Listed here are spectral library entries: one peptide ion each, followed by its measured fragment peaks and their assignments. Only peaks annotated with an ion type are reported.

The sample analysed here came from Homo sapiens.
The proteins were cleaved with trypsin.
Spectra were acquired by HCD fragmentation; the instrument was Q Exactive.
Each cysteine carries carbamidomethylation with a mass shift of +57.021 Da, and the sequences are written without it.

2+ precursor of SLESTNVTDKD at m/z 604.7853
102.055 : 4 [imm. E]
171.076 : 1 [int(ST-18)]
173.128 : 100 [a2]
189.087 : 1 [int(ST)]
199.071 : 2 [int(ES-18)]
201.123 : 33 [b2]
214.119 : 2 [int(NV)]
215.139 : 2 [int(LE-28)]
216.098 : 2 [int(TN)]
217.082 : 2 [int(ES)]
243.134 : 2 [int(LE)]
244.129 : 3 [y2-18]
262.139 : 8 [y2]
303.130 : 2 [int(STN)]
312.155 : 1 [b3-18]
315.166 : 2 [int(TNV)]
327.166 : 2 [int(TDK-18)]
330.165 : 4 [b3]
345.176 : 4 [int(TDK)]
377.166 : 6 [y3]
399.187 : 1 [b4-18]
402.199 : 2 [int(STNV)]
432.171 : 2 [int(ESTN)]
460.203 : 2 [y4-18]
478.214 : 19 [y4]
577.282 : 5 [y5]
614.277 : 2 [b6-18]
632.286 : 1 [b6]
691.324 : 6 [y6]
774.361 : 1 [y7-18]
792.371 : 8 [y7]
861.397 : 2 [y8-18]
879.403 : 26 [y8]
990.435 : 11 [y9-18]
1008.445 : 34 [y9]
ID confidence: 99%